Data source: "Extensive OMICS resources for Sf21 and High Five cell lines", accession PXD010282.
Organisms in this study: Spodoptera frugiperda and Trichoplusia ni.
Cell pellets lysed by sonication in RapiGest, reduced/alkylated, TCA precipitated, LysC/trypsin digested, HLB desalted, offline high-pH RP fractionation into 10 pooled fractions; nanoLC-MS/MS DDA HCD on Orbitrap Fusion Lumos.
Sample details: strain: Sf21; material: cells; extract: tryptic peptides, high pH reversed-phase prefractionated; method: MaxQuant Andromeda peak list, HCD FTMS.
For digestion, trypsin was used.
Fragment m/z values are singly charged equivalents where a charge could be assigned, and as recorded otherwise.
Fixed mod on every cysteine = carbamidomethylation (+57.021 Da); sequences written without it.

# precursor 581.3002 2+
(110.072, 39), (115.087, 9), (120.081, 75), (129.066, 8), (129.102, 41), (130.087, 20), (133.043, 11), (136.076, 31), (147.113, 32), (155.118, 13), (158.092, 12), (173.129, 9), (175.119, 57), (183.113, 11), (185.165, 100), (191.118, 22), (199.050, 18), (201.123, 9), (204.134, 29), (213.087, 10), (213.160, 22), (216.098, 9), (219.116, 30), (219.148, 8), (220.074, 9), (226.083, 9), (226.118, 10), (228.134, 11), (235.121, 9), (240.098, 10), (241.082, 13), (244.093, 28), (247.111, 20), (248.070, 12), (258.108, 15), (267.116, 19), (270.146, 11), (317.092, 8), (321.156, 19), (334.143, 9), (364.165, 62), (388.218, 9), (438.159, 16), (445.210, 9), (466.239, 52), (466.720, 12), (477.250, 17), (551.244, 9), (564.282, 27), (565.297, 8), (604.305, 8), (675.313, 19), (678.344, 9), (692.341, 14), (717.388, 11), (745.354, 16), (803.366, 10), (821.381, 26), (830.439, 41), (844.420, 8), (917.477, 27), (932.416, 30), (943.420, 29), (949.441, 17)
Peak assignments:
a2 185.165
y3 364.165
y1-H2O 129.102
y1 147.113
y8-NH3 932.416
y2 204.134
y5 564.282
y7 821.381
b2 213.160
y1-NH3 130.087
y6-NH3 675.313
y8 949.441
y4 477.250
y6 692.341
imm(C(cam)) 133.043
y7-H2O 803.366
Ranking:
  LVQEQSLCGK: 99%
Share of listed intensity explained: 36%; Neutral mass: 1160.586 Da; Order not fixed by the main ion series: L1-V2